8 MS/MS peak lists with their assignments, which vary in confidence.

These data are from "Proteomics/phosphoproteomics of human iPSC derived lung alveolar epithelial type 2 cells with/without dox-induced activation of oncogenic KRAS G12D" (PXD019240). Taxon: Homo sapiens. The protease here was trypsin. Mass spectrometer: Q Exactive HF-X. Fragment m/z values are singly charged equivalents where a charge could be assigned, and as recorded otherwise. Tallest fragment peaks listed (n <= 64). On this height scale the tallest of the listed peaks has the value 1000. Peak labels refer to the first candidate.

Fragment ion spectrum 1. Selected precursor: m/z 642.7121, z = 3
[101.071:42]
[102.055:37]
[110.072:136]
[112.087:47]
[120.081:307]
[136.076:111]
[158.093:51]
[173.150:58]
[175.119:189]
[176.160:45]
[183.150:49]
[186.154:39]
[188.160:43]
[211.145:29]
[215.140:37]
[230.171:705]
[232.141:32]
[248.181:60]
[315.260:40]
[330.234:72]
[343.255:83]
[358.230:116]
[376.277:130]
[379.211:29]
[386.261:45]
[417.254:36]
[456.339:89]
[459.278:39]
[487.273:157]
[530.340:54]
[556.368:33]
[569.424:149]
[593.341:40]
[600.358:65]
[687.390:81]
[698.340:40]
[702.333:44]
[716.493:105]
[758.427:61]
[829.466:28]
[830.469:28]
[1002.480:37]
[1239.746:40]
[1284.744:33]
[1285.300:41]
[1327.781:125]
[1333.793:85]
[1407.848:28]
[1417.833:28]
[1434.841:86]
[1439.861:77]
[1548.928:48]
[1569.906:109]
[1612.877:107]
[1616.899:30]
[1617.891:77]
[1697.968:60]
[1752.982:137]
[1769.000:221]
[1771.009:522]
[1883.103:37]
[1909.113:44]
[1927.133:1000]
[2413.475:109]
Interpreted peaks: {"101.07": "imm Q", "102.06": "imm E", "112.09": "imm R-NH3", "120.08": "imm F", "158.09": "y(1)-NH3", "175.12": "y(1)", "230.17": "whole tag", "232.14": "y(2)", "330.23": "a(1)", "358.23": "b(1)", "379.21": "y(3)", "459.28": "a(2)", "487.27": "b(2)", "593.34": "y(5)", "600.36": "b(3)", "687.39": "b(4)", "758.43": "b(5)", "829.47": "b(6)", "830.47": "b(6) M+1", "1239.75": "y(9)", "1333.79": "b(8)", "1434.84": "b(9)", "1439.86": "y(11)"}
Peptide: [TMT6plex]-QEISAAFK[TMT6plex]TLFGR (confidence 99%)
Theoretical neutral mass: 1925.1140 Da; Error: +0.2 ppm; Organism: Homo sapiens; Observed mass: 1925.114 Da

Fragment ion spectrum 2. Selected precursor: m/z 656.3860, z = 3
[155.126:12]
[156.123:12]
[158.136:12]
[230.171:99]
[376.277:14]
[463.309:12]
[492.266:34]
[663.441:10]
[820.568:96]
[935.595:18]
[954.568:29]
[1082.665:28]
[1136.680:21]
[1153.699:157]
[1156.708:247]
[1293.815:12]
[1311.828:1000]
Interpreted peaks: {"230.17": "whole tag"}
Peptide: [TMT6plex]-ITIGQAPTEK[TMT6plex]GHTR (confidence 60%)
Observed mass: 1966.136 Da

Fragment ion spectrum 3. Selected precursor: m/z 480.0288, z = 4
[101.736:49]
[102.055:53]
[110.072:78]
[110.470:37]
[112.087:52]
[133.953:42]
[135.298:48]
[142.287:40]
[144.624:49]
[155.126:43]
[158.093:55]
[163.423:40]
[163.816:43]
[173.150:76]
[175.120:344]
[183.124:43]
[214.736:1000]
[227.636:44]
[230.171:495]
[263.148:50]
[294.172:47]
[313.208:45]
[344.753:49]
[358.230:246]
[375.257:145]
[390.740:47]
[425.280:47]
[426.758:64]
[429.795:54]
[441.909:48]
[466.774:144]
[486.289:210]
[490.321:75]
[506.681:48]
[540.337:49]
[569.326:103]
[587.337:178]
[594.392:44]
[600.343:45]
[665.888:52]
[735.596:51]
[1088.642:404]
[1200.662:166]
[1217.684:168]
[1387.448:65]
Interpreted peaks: {"102.06": "imm E", "112.09": "imm R-NH3", "158.09": "y(1)-NH3", "175.12": "y(1)", "230.17": "whole tag", "313.21": "y(2)-H2O", "358.23": "b(1)", "486.29": "b(2)", "569.33": "b(3)-H2O", "587.34": "b(3)", "600.34": "y(8)-H2O^2+", "665.89": "y(9)^2+", "1088.64": "y(7)", "1200.66": "y(8)-NH3", "1217.68": "y(8)"}
Peptide: [TMT6plex]-QQTLEAEEAK[TMT6plex]RR (confidence 99%)
Theoretical neutral mass: 1916.0845 Da; Error: +0.8 ppm; Organism: Homo sapiens; Observed mass: 1916.086 Da

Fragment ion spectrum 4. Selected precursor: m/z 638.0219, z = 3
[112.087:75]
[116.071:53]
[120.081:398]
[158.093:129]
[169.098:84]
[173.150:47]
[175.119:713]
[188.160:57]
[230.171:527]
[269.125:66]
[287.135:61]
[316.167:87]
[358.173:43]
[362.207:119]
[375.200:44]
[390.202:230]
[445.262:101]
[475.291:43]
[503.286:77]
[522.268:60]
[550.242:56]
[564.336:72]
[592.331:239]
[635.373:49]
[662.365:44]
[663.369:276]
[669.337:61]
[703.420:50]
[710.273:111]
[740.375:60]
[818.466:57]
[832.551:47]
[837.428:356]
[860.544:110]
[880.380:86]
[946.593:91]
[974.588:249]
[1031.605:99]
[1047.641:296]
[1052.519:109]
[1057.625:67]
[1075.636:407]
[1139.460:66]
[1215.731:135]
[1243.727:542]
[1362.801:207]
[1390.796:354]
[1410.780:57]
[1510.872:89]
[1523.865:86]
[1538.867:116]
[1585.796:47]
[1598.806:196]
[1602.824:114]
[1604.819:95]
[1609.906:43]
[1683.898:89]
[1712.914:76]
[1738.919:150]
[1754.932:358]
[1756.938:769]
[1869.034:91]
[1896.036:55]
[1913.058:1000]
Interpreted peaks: {"112.09": "imm R-NH3", "120.08": "imm F", "158.09": "y(1)-NH3", "175.12": "y(1)", "230.17": "whole tag", "287.14": "y(2)-NH3", "316.17": "PAF internal", "358.17": "y(3)-NH3", "362.21": "a(1)", "375.20": "y(3)", "390.20": "b(1)", "475.29": "a(2)", "503.29": "b(2)", "522.27": "y(4)", "669.34": "y(5)", "740.38": "y(6)", "832.55": "a(3)", "837.43": "y(7)", "860.54": "b(3)", "946.59": "a(4)", "974.59": "b(4)", "1047.64": "a(5)", "1052.52": "y(9)", "1057.63": "b(5)-H2O", "1075.64": "b(5)", "1215.73": "a(7)", "1243.73": "b(7)", "1362.80": "a(8)", "1390.80": "b(8)"}
Peptide: [TMT6plex]-C[Carbamidomethyl]LK[TMT6plex]NTPAFFAER (confidence 99%)
Theoretical neutral mass: 1911.0442 Da; Error: -0.2 ppm; Organism: Homo sapiens; Observed mass: 1911.044 Da

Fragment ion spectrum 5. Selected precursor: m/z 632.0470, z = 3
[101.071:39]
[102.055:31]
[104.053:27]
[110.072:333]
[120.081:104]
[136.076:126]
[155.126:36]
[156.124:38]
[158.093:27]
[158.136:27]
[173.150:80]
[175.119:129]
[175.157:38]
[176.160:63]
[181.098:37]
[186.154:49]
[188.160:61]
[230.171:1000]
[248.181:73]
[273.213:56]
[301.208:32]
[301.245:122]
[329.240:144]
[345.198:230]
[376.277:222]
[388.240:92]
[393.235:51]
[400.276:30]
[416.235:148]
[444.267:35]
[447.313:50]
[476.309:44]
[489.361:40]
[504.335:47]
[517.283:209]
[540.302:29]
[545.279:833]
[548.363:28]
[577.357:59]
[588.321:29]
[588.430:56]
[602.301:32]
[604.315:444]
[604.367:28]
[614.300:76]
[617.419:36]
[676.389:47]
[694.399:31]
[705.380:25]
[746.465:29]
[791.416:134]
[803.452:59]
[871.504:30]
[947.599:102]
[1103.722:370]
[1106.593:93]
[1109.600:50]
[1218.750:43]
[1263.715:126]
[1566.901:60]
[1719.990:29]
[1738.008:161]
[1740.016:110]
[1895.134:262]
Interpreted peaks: {"104.05": "imm M", "136.08": "imm Y", "158.09": "y(1)-NH3", "175.12": "y(1)", "230.17": "whole tag", "273.21": "a(1)", "301.21": "b(1)", "388.24": "b(2)", "444.27": "b(6)^2+", "676.39": "b(10)^2+", "1719.99": "b(13)"}
Peptide: [TMT6plex]-ASVMRLTISYLRVR (confidence 60%); else [TMT6plex]-VFAENK[TMT6plex]EIQK[TMT6plex] as its M+1 isotope (confidence 20%)
Different peptides fit this precursor.
Observed mass: 1893.119 Da

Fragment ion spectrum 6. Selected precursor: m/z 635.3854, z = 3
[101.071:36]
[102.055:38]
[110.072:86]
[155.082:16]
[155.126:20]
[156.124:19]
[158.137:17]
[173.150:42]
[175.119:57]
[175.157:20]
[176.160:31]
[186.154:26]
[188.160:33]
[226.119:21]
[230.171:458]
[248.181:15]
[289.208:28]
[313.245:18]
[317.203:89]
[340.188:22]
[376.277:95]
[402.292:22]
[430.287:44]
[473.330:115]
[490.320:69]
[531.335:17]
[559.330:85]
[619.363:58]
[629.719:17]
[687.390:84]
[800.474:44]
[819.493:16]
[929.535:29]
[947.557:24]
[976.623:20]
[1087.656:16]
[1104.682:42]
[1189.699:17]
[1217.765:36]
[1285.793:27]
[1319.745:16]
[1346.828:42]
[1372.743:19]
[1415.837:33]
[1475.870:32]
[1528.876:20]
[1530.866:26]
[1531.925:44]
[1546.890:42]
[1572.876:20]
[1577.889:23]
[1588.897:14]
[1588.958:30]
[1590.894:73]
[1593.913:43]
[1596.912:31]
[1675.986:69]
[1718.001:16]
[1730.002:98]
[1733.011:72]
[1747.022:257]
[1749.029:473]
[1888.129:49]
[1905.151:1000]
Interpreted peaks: {"101.07": "imm Q", "102.06": "imm E", "230.17": "whole tag", "289.21": "a(1)", "317.20": "b(1)", "376.28": "y(1)", "402.29": "a(2)", "430.29": "b(2)", "490.32": "y(2)", "531.34": "a(3)", "559.33": "b(3)", "619.36": "y(3)", "687.39": "b(4)", "800.47": "b(5)", "976.62": "y(4)", "1087.66": "y(5)-NH3", "1104.68": "y(5)", "1217.77": "y(6)", "1285.79": "b(7)", "1528.88": "b(9)"}
Peptide: [TMT6plex]-SLEQLQK[TMT6plex]ENK[TMT6plex] (confidence 99%)
Theoretical neutral mass: 1903.1347 Da; Error: -0.2 ppm; Organism: Homo sapiens; Observed mass: 1903.134 Da

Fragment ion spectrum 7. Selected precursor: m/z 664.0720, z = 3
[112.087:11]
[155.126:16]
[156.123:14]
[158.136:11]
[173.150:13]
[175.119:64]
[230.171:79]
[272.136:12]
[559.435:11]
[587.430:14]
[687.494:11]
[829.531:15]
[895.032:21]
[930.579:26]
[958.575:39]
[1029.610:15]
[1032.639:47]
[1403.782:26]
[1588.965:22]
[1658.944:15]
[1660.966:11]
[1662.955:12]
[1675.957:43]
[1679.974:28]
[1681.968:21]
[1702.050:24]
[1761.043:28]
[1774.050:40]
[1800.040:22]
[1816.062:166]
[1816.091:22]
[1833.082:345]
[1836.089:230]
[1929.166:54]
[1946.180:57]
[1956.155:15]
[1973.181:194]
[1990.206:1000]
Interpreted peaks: {"112.09": "imm R-NH3", "175.12": "y(1)", "230.17": "whole tag", "272.14": "y(2)-NH3", "559.44": "a(1)", "587.43": "b(1)", "687.49": "a(3)", "829.53": "b(4)", "930.58": "a(5)", "958.58": "b(5)", "1029.61": "b(6)", "1032.64": "y(7)", "1403.78": "y(11)", "1588.97": "b(9)", "1702.05": "b(10)", "1816.09": "b(11)", "1990.21": "prec"}
Peptide: [TMT6plex]-K[TMT6plex]GANEATK[TMT6plex]TLNR (confidence 90%)
Theoretical neutral mass: 1989.1940 Da; Error: +0.1 ppm; Organism: Homo sapiens; Observed mass: 1989.194 Da

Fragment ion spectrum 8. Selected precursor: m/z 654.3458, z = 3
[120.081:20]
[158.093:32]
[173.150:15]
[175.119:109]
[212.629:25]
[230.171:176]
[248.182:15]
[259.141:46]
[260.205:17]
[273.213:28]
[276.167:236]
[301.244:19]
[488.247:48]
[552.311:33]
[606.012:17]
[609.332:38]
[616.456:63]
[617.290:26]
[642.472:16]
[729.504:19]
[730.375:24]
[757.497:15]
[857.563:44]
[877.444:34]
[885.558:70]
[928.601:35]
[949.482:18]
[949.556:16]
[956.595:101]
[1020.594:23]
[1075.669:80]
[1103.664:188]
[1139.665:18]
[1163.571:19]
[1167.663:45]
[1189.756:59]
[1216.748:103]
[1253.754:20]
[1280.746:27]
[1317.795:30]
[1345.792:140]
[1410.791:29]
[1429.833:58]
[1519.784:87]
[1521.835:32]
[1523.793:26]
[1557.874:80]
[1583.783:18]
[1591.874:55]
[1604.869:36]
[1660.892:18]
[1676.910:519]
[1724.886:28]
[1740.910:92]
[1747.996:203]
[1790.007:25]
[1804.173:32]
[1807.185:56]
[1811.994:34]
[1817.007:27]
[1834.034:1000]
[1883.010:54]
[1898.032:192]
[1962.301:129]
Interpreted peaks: {"120.08": "imm F", "158.09": "y(1)-NH3", "175.12": "y(1)", "230.17": "whole tag", "259.14": "y(2)-NH3", "276.17": "y(2)", "488.25": "y(4)-CH4SO", "617.29": "y(5)-CH4SO", "730.38": "y(6)-CH4SO", "757.50": "b(3)-CH4SO", "877.44": "y(7)-CH4SO", "885.56": "b(4)-CH4SO", "949.56": "b(4)", "956.60": "b(5)-CH4SO", "1020.59": "b(5)", "1103.66": "b(6)-CH4SO", "1139.67": "a(6)", "1163.57": "y(10)-CH4SO", "1167.66": "b(6)", "1216.75": "b(7)-CH4SO", "1280.75": "b(7)", "1345.79": "b(8)-CH4SO"}
Peptide: [TMT6plex]-M[Oxidation]K[TMT6plex]SQAFIEM[Oxidation]ETR (confidence 90%)
Theoretical neutral mass: 1960.0164 Da; Error: -0.4 ppm; Organism: Homo sapiens; Observed mass: 1960.016 Da